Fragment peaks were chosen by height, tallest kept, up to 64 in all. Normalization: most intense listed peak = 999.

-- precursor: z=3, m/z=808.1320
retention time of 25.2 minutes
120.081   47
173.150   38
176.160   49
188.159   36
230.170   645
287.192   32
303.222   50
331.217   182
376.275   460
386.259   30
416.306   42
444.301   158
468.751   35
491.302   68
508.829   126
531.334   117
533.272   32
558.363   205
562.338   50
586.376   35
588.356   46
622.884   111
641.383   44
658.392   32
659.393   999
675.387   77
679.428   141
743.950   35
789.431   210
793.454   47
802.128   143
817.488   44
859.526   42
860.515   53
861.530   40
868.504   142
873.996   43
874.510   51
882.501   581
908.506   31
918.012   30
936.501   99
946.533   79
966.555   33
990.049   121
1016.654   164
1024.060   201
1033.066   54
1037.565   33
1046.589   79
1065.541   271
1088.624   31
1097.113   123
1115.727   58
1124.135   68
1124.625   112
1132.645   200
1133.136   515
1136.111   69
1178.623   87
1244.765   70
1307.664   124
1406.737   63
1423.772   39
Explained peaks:
y4: 659.393
tag ion: 230.170
b12 2+: 882.501
y1: 376.275
b8: 1065.541
b6: 789.431
y6 2+: 558.363
b15 2+: 1024.060
b1: 331.217
y5: 1016.654
b2: 444.301
parent-H2O 3+: 802.128
y8 2+: 679.428
y5 2+: 508.829
b10: 1307.664
y14 2+: 990.049
b3: 531.334
y7 2+: 622.884
b7: 936.501
b9: 1178.623
y15 2+: 1046.589
y13 2+: 946.533
b5: 675.387
y7: 1244.765
y2: 491.302
b11: 1406.737
y6: 1115.727
y11 2+: 874.510
y3: 562.338
a1: 303.222
imm(F): 120.081
b4: 588.356
y4-H2O: 641.383
y10 2+: 817.488
b12-NH3 2+: 873.996
a2: 416.306
y9 2+: 743.950
internal-EVK[TMT6plex]: 586.376
b14 2+: 966.555
a7: 908.506
y12 2+: 918.012
Rank 1: [TMT6plex]-TLSGSNFEIEVK[TMT6plex]PADK[TMT6plex]
Est. probability: 99%
Modified residues: a TMT 6/10/11-plex tag on the N-terminus, a TMT 6/10/11-plex tag on K12 and a TMT 6/10/11-plex tag on K16
Chemical formula: C100[13C]12H183N22[15N]3O33
Calculated monoisotopic mass: 2421.3724 Da
Error: +0.7 ppm
Matched intensity: 77%
Backbone bonds with an ion: 15 of 15
Observed mass: 2421.374 Da
Residues the ladder does not order: none

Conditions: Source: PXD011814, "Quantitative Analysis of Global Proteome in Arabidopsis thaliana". The sample was obtained from Arabidopsis thaliana. Sample details: material: seedling. Digestion: trypsin. The instrument was Q Exactive, and the fragmentation method was HCD.